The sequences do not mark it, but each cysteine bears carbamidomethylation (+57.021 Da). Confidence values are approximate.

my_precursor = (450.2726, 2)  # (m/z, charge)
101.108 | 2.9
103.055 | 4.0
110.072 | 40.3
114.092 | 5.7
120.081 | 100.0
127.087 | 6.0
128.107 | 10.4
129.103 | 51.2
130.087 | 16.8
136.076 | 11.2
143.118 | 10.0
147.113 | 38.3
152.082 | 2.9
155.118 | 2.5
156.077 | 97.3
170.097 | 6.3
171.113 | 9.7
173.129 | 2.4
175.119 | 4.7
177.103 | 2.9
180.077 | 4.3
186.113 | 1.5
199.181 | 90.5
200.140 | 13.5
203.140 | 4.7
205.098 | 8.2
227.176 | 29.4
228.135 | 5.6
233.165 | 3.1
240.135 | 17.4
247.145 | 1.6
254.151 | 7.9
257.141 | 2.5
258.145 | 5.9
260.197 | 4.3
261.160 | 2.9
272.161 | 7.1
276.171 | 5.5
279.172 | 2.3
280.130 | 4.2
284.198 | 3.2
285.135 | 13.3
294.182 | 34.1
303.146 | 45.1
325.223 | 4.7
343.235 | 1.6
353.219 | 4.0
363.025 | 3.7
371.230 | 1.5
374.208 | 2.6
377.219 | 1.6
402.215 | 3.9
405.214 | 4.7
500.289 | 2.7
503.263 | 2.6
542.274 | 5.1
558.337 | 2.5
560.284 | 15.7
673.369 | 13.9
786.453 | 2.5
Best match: LLIGTVFH (99%)
Molecular formula: C44H70N10O10 | Error: +3.3 ppm | Intensity explained: 65% | Cleavages seen: 7 of 7 | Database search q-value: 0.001 | Measured neutral mass: 898.531 Da | Specificity: one end was not made by the enzyme
Fragment matches: 156.077 y1, 303.146 y2, 402.215 y3, 503.263 y4, 560.284 y5, 673.369 y6, 786.453 y7, 227.176 b2, 285.135 y2-H2O, 542.274 y5-H2O, 199.181 a2, 143.118 int. IG-CO, 171.113 int. IG, 240.135 int. GTV-H2O, 247.145 int. VF, 254.151 int. IGT-H2O, 258.145 int. GTV, 272.161 int. IGT, 284.198 int. LIG, 371.230 int. IGTV, 405.214 int. GTVF, 110.072 imm H, 120.081 imm F

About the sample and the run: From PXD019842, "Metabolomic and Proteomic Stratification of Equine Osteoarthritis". This sample is of Equus caballus origin. Recorded for this sample: material: synovial fluid; extract: ProteoMiner depleted. Protease for the digest: trypsin. Note that the instrument was Q Exactive.